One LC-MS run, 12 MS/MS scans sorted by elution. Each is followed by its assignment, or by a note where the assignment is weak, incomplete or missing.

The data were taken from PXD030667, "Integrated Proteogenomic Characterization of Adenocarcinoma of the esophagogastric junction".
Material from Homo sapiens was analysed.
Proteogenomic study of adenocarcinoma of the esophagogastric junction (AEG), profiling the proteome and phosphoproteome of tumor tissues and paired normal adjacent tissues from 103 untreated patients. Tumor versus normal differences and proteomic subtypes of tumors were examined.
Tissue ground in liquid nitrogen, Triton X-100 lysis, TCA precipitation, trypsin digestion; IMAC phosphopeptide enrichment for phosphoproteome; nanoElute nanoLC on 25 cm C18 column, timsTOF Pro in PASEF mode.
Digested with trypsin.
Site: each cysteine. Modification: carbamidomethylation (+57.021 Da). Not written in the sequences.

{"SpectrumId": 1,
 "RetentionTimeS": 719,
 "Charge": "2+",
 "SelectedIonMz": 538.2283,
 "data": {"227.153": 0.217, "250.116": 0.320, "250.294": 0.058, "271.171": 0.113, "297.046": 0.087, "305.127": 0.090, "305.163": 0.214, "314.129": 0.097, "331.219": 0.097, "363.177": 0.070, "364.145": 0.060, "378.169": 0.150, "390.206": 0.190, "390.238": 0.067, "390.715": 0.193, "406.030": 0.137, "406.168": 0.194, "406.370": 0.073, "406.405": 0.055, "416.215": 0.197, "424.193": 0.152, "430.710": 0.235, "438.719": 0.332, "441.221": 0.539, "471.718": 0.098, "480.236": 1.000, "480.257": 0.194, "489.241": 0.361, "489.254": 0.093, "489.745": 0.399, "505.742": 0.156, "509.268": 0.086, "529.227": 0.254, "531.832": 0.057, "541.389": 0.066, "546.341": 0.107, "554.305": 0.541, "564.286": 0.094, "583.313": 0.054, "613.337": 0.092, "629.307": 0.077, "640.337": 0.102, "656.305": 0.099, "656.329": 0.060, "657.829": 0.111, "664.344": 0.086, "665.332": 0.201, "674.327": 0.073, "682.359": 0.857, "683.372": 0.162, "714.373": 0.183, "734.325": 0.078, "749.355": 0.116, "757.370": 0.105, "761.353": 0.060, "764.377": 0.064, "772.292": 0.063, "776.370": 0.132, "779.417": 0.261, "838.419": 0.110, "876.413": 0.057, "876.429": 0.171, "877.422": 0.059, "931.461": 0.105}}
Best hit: ES(ph)PQLHER (confidence 0.99)
Bonds covered: 5 of 7
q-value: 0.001
Organism: Homo sapiens
Assigned peaks: [(682.36, "y5"), (554.31, "y4"), (441.22, "y3"), (489.75, "prec-H3PO4++ M+1"), (489.24, "prec-H3PO4++"), (779.42, "y6"), (529.23, "prec-H2O++"), (665.33, "y5-NH3"), (390.21, "y6++"), (424.19, "y3-NH3"), (297.05, "b2"), (664.34, "y5-H2O"), (674.33, "b6-H3PO4"), (772.29, "b6")]

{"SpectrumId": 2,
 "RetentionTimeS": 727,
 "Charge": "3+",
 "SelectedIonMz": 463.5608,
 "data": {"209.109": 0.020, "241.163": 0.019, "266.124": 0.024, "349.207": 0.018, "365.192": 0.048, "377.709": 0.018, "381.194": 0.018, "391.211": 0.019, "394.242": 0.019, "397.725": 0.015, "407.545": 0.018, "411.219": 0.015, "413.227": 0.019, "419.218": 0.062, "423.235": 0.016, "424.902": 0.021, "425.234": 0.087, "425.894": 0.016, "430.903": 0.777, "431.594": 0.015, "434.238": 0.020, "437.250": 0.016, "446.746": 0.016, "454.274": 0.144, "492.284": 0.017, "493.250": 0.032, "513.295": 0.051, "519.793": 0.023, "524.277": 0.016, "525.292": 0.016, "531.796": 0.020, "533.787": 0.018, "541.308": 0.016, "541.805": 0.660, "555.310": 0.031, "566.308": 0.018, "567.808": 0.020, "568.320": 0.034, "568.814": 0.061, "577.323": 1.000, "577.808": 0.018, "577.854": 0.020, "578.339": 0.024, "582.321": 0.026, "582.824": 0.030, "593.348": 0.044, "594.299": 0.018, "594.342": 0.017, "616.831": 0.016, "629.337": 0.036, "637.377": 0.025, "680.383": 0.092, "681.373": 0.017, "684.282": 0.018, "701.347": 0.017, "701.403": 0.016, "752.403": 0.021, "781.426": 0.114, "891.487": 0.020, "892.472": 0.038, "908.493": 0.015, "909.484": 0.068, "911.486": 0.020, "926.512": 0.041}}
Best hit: HAGVQTSRPIS(ph)R (confidence 0.98)
Bonds covered: 5 of 11
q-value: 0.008
Organism: Homo sapiens
Assigned peaks: [(577.32, "y11-H3PO4++"), (430.90, "prec-H3PO4+++"), (541.81, "y10-H3PO4++"), (454.27, "y4-H3PO4"), (419.22, "b8++"), (513.30, "y9-H3PO4++"), (365.19, "b4"), (926.51, "y8-H3PO4"), (493.25, "b5"), (266.12, "b3"), (349.21, "y6-H3PO4++"), (594.30, "b6")]

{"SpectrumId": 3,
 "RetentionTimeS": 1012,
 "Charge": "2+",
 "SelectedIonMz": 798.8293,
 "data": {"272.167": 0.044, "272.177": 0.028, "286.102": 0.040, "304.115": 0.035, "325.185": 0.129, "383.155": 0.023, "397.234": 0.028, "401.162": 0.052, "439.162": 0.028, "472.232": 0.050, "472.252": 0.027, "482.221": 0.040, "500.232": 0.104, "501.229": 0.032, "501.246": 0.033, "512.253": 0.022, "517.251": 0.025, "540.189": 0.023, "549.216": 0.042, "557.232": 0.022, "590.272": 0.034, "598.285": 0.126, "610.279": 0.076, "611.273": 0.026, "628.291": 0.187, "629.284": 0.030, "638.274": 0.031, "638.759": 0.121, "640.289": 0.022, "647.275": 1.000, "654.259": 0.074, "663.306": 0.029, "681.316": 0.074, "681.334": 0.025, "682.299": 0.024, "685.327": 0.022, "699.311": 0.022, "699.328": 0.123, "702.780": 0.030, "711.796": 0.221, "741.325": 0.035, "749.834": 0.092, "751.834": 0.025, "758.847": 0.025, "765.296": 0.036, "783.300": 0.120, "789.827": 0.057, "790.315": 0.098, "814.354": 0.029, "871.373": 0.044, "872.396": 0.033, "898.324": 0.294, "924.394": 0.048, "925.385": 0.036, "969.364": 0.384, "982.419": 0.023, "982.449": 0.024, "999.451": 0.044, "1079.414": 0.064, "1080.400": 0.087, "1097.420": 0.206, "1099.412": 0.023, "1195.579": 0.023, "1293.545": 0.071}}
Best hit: SSEPVQADESQS(ph)PR (confidence 0.95)
Bonds covered: 9 of 13
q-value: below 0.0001
Organism: Homo sapiens
Assigned peaks: [(647.28, "y11++"), (969.36, "y8"), (898.32, "y7"), (711.80, "y12++"), (1097.42, "y9"), (628.29, "b6"), (325.19, "PVQ internal"), (598.29, "y11-H3PO4++"), (699.33, "b7"), (638.76, "y11-NH3++"), (783.30, "y6"), (500.23, "b5"), (790.32, "prec-NH3++"), (749.83, "prec-H3PO4++"), (1080.40, "y9-NH3"), (610.28, "b6-H2O"), (654.26, "y5"), (681.32, "b7-H2O"), (1293.55, "y11"), (1079.41, "y9-H2O"), (789.83, "prec-H2O++"), (401.16, "b4"), (272.17, "y2"), (999.45, "y9-H3PO4"), (549.22, "y9++"), (286.10, "b3-H2O"), (482.22, "b5-H2O"), (765.30, "y6-H2O"), (925.39, "b9-H2O"), (304.12, "b3"), (638.27, "y11-H2O++"), (814.35, "b8"), (682.30, "b7-NH3"), (383.16, "b4-H2O"), (640.29, "PVQADE internal"), (685.33, "y6-H3PO4")]

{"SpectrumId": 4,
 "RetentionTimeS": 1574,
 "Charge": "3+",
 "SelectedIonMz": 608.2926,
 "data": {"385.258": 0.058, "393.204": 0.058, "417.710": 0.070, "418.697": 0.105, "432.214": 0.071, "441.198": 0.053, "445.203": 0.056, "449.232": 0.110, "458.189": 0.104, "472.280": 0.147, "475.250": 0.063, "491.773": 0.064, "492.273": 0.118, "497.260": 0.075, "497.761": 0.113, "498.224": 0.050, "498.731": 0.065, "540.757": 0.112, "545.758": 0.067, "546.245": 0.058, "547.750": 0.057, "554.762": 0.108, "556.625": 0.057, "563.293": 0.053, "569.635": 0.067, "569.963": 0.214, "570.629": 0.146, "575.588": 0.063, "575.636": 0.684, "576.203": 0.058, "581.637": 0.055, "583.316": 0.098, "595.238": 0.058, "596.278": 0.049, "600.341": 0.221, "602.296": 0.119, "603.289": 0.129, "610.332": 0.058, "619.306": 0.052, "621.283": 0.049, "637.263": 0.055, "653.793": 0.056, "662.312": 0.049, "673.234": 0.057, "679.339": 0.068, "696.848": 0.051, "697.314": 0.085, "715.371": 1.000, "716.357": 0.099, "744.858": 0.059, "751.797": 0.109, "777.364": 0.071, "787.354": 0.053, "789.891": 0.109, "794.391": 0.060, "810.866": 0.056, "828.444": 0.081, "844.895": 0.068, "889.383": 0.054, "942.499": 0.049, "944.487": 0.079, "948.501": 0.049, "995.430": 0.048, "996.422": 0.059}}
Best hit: RLS(ph)KDSNNLDQSLPR (confidence 0.80); else RLSKDS(ph)NNLDQSLPR (confidence 0.15)
Too few site-determining ions to place the modification firmly.
Organism: Homo sapiens
Assigned peaks for the leading candidate: [(715.37, "y6"), (575.64, "prec-H3PO4+++"), (600.34, "y5"), (472.28, "y4"), (602.30, "prec-H2O+++"), (449.23, "b8-H3PO4++"), (554.76, "b9++"), (583.32, "y5-NH3"), (828.44, "y7"), (777.36, "y13++"), (545.76, "b9-H2O++"), (385.26, "y3"), (546.25, "b9-NH3++"), (445.20, "KDSN internal"), (441.20, "b7++"), (563.29, "b10-H3PO4++"), (498.22, "b8++"), (662.31, "b5-H2O"), (621.28, "y11-NH3++"), (942.50, "y8"), (995.43, "b8")]

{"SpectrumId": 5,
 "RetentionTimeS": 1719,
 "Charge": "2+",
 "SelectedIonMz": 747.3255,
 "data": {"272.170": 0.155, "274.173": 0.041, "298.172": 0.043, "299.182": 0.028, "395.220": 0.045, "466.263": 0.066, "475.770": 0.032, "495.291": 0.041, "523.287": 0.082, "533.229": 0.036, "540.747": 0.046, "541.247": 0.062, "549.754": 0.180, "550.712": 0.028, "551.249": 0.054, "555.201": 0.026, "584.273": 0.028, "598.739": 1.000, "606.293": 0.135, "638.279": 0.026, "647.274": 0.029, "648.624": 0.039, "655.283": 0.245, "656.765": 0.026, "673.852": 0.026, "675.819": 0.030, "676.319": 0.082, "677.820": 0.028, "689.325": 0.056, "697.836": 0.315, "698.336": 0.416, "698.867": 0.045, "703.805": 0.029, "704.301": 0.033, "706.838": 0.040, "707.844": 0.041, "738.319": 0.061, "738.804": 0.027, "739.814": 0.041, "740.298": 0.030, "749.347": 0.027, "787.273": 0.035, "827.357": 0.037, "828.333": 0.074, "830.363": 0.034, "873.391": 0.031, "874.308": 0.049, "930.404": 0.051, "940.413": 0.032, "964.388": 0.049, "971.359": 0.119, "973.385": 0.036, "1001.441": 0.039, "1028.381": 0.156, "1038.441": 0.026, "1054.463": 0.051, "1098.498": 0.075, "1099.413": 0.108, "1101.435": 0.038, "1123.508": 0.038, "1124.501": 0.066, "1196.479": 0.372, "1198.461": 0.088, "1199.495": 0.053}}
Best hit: SPLPAGPSSCTS(ph)PR (confidence 0.90)
Bonds covered: 9 of 13
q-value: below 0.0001
Organism: Homo sapiens
Assigned peaks: [(598.74, "y11++"), (698.34, "prec-H3PO4++"), (1196.48, "y11"), (655.28, "y12++"), (549.75, "y11-H3PO4++"), (1028.38, "y9"), (272.17, "y2"), (606.29, "y12-H3PO4++"), (971.36, "y8"), (1099.41, "y10"), (523.29, "b6"), (1098.50, "y11-H3PO4"), (466.26, "b5"), (1124.50, "b12-H3PO4"), (738.32, "prec-H2O++"), (930.40, "y9-H3PO4"), (874.31, "y7"), (298.17, "b3"), (495.29, "a6"), (1001.44, "y10-H3PO4"), (787.27, "y6"), (704.30, "y13++ M+1"), (873.39, "y8-H3PO4"), (703.81, "y13++"), (738.80, "prec-NH3++")]

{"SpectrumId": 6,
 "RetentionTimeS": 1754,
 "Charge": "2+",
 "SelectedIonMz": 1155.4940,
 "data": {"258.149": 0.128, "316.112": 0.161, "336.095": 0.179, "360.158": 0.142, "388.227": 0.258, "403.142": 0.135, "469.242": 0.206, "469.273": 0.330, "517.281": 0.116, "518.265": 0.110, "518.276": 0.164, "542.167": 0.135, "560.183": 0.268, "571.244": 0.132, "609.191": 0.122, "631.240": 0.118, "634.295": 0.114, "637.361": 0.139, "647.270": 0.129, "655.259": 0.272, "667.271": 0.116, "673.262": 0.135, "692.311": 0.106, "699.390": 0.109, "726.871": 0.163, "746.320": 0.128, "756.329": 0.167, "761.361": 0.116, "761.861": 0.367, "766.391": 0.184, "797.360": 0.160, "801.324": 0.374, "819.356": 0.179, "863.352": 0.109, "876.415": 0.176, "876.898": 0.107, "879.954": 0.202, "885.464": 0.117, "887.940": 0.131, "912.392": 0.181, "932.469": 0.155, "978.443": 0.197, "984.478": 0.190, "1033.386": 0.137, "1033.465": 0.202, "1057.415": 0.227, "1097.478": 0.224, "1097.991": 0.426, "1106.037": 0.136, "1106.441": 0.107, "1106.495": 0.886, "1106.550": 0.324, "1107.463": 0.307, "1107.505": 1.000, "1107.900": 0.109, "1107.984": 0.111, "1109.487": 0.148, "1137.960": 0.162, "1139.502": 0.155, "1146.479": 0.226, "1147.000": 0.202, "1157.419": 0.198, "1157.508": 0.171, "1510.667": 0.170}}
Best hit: EDEGEIQPENKEDS(ph)IENVR (confidence 0.90)
Bonds covered: 8 of 18
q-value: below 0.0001
Organism: Homo sapiens
Assigned peaks: [(1106.50, "prec-H3PO4++"), (801.32, "b7"), (655.26, "b6-H2O"), (560.18, "b5"), (388.23, "y3"), (1146.48, "prec-H2O++"), (469.24, "PENK internal"), (1033.47, "y17++"), (1147.00, "prec-NH3++"), (984.48, "y17-H3PO4++"), (912.39, "y7"), (819.36, "y13++"), (316.11, "EGE internal"), (797.36, "y6"), (542.17, "b5-H2O"), (673.26, "b6"), (746.32, "y12-H2O++"), (517.28, "y4"), (699.39, "y6-H3PO4")]

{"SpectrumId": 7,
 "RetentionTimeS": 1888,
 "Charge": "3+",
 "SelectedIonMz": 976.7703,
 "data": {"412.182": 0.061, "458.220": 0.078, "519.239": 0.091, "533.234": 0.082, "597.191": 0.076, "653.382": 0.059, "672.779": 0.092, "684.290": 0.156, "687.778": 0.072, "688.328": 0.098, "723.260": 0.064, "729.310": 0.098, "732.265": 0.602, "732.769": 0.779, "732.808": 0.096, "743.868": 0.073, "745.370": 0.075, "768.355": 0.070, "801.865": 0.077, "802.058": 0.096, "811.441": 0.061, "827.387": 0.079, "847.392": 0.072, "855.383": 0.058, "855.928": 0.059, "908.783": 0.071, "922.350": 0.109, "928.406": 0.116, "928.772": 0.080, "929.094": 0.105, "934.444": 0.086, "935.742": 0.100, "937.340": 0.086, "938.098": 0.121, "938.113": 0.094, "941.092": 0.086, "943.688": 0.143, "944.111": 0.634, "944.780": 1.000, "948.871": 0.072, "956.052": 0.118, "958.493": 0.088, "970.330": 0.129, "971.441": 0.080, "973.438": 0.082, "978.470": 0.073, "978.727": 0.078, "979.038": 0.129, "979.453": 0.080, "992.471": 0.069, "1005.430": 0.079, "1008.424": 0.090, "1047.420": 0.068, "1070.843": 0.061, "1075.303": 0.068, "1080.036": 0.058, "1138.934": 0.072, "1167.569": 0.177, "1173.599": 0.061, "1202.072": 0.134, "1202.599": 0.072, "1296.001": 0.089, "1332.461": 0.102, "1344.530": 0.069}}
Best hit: GSS(ph)VDAPPRPCHTTPDSQFGTEHVLR (confidence 0.45); else GS(ph)SVDAPPRPCHTTPDSQFGTEHVLR (confidence 0.40); else none of these (confidence 0.15)
Too few site-determining ions to place the modification firmly.
Organism: Homo sapiens
Assigned peaks for the leading candidate: [(944.11, "prec-H3PO4+++"), (1202.07, "y21++"), (597.19, "b6"), (743.87, "y13++"), (811.44, "y7"), (1173.60, "y10")]

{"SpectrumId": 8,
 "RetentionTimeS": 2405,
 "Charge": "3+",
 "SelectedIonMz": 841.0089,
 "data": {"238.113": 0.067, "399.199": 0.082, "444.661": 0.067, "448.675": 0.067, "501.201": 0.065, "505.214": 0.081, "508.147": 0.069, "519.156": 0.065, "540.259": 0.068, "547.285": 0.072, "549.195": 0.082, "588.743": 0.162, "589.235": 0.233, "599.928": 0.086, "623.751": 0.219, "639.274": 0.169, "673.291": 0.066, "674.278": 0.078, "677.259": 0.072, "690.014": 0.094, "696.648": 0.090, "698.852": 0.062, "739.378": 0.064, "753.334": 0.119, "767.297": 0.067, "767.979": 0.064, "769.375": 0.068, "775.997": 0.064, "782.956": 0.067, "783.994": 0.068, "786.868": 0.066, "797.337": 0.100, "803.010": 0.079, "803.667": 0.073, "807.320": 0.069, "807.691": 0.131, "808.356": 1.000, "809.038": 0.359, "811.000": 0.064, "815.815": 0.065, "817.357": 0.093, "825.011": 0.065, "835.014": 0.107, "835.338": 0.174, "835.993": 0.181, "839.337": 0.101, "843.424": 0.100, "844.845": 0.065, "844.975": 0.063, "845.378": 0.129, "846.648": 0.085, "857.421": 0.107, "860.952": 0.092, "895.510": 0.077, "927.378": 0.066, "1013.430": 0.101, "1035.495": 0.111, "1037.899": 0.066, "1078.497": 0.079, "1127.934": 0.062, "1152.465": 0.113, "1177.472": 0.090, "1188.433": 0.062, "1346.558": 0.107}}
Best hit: (pyro)-QHSGDHENLMNVPS(ph)DKEMFSR (confidence 0.90)
Bonds covered: 6 of 20
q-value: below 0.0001
Organism: Homo sapiens
Assigned peaks: [(808.36, "prec-H3PO4+++"), (623.75, "b11++"), (835.34, "prec-NH3+++"), (588.74, "y9++"), (835.01, "prec-H2O+++"), (817.36, "y13++"), (399.20, "y6++"), (1078.50, "y9-H3PO4"), (540.26, "y4"), (444.66, "b8++"), (673.29, "b12++"), (501.20, "b9++")]

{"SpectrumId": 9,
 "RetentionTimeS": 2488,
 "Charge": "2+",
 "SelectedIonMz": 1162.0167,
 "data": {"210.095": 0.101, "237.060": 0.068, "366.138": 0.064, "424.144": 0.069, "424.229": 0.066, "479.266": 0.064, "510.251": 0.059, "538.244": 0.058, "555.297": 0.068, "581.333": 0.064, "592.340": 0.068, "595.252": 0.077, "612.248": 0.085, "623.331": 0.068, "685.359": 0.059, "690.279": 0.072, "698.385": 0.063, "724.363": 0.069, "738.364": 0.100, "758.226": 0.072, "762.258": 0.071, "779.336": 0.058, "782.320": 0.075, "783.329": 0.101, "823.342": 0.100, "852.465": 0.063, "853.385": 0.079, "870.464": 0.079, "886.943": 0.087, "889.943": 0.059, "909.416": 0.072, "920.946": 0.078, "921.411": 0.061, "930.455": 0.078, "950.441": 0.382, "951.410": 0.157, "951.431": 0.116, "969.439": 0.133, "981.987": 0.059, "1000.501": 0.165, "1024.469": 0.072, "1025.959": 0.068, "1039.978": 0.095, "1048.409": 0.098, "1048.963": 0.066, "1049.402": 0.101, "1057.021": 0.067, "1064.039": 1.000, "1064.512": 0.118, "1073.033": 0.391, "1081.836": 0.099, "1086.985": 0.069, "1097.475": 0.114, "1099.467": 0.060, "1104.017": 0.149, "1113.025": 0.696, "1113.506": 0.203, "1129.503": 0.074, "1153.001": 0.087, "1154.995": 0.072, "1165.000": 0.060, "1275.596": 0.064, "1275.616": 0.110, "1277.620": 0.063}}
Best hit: RLS(ph)SAS(ph)TGKPPLSVEDDFEK (confidence 0.30); else RLSS(ph)AS(ph)TGKPPLSVEDDFEK (confidence 0.30); else RLS(ph)S(ph)ASTGKPPLSVEDDFEK (confidence 0.15); else none of these (confidence 0.25)
Too few site-determining ions to place the modification firmly.
Assigned peaks for the leading candidate: [(1113.03, "prec-H3PO4++"), (950.44, "b9-H3PO4"), (951.41, "y8-NH3"), (1275.62, "y11"), (1048.41, "b9"), (1039.98, "b19-H3PO4++"), (1153.00, "prec-H2O++"), (595.25, "b5"), (782.32, "y6"), (762.26, "b6"), (538.24, "y4")]

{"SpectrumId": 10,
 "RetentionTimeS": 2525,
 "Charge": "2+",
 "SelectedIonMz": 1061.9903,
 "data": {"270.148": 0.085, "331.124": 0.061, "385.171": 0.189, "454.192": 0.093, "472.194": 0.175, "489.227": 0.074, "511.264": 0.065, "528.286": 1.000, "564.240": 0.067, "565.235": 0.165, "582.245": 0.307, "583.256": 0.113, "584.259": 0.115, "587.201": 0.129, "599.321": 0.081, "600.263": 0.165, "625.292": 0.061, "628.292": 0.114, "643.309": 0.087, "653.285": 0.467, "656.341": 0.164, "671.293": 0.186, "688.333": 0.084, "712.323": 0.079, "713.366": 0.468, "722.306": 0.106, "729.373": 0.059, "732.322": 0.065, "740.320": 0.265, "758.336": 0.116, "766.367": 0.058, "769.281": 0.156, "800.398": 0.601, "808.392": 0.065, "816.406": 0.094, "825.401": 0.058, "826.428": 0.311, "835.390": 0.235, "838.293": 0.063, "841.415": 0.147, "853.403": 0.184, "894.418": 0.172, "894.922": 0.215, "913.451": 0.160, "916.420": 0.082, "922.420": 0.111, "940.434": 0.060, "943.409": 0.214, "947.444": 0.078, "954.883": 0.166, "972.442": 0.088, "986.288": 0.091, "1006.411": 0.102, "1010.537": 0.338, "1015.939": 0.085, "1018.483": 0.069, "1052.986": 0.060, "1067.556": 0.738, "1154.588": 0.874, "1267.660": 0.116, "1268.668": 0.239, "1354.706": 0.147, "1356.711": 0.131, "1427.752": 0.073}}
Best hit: S(ph)SIDSQASLSGPLSGGAPGAGAR (confidence 0.40); else SSIDS(ph)QASLSGPLSGGAPGAGAR (confidence 0.30); else SS(ph)IDSQASLSGPLSGGAPGAGAR (confidence 0.25)
Too few site-determining ions to place the modification firmly.
Organism: Homo sapiens
Assigned peaks for the leading candidate: [(528.29, "y6"), (1154.59, "y14"), (1067.56, "y13"), (800.40, "y10"), (713.37, "y9"), (1010.54, "y12"), (385.17, "b4-H3PO4"), (671.29, "b7-H3PO4"), (600.26, "b6-H3PO4"), (656.34, "y8"), (769.28, "b7"), (1354.71, "y16"), (758.34, "b8-H3PO4"), (1267.66, "y15"), (270.15, "b3-H3PO4"), (599.32, "y7"), (511.26, "y6-NH3"), (838.29, "b8-H2O"), (331.12, "DSQ internal"), (1052.99, "prec-H2O++")]

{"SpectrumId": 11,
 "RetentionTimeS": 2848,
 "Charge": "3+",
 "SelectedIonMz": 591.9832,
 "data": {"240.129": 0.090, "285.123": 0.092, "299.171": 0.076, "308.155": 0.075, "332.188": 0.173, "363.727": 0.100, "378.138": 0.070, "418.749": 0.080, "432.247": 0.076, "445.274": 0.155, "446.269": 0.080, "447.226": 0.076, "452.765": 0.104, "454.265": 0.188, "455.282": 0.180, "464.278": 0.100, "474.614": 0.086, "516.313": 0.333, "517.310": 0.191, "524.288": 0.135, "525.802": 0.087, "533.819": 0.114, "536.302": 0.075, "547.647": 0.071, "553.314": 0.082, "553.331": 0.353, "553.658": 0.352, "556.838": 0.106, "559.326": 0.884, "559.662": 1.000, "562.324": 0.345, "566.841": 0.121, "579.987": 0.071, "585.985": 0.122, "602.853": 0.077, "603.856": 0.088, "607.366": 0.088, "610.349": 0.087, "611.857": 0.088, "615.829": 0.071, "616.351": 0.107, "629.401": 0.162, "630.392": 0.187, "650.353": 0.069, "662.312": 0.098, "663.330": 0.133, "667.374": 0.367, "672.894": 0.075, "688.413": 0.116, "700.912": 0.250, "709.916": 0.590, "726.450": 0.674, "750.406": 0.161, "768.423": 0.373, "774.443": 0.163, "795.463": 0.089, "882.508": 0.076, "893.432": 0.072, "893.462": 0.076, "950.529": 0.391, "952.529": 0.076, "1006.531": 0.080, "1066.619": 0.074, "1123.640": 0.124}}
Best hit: KEPVVGGTLS(ph)PLALANK (confidence 0.99)
Bonds covered: 11 of 16
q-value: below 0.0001
Organism: Homo sapiens
Assigned peaks: [(559.66, "prec-H3PO4+++ M+1"), (559.33, "prec-H3PO4+++"), (726.45, "y7"), (709.92, "y15-H3PO4++"), (950.53, "b10-H3PO4"), (768.42, "b8"), (667.37, "b7"), (553.33, "b5"), (562.32, "y12-H3PO4++"), (516.31, "y5"), (454.27, "b4"), (332.19, "y3"), (774.44, "y16-H3PO4++"), (629.40, "y6"), (750.41, "b8-H2O"), (445.27, "y4"), (524.29, "b11-H3PO4++"), (1123.64, "y12-H3PO4"), (585.99, "prec-H2O+++"), (533.82, "y11-H3PO4++"), (616.35, "b13-H3PO4++"), (363.73, "y7++"), (795.46, "y8-H3PO4"), (611.86, "y13-H3PO4++"), (610.35, "b6"), (1006.53, "y9"), (299.17, "LAN internal"), (432.25, "b9-H2O++"), (447.23, "y8++"), (672.89, "b14-H3PO4++"), (536.30, "b5-NH3"), (1066.62, "y11-H3PO4"), (378.14, "LS(ph)P internal"), (650.35, "b7-NH3")]

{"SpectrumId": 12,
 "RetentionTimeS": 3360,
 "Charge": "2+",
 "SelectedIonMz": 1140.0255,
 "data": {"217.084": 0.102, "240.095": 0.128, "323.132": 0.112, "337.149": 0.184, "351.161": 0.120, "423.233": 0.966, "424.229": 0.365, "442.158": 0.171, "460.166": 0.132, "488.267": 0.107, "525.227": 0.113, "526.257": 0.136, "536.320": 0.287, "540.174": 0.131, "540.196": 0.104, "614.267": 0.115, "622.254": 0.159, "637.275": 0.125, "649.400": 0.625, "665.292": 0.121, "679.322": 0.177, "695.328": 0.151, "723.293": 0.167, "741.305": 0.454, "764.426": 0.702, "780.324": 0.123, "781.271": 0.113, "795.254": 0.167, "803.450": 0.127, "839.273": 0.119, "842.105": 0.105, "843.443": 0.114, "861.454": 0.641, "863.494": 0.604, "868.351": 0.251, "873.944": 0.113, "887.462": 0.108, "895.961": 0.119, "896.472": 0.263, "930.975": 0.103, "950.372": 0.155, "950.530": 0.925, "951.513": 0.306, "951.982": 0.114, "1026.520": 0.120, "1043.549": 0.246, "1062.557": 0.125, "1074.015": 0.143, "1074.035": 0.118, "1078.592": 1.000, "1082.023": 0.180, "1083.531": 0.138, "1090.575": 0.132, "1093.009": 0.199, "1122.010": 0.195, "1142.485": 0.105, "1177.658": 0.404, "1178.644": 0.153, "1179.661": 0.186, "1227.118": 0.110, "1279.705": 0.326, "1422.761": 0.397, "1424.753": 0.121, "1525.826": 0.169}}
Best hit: DTSSS(ph)PTTGSTVQSVDLIFTR (confidence 0.80); else DTSS(ph)SPTTGSTVQSVDLIFTR (confidence 0.10); else DTS(ph)SSPTTGSTVQSVDLIFTR (confidence 0.05)
Too few site-determining ions to place the modification firmly.
Organism: Homo sapiens
Assigned peaks for the leading candidate: [(1078.59, "y9"), (423.23, "y3"), (950.53, "y8"), (764.43, "y6"), (861.45, "y16++"), (649.40, "y5"), (863.49, "y7"), (1177.66, "y10"), (1422.76, "y13"), (536.32, "y4"), (1074.02, "y20-NH3++"), (460.17, "b5-H3PO4"), (839.27, "b8-H2O"), (895.96, "y17-H3PO4++"), (217.08, "b2")]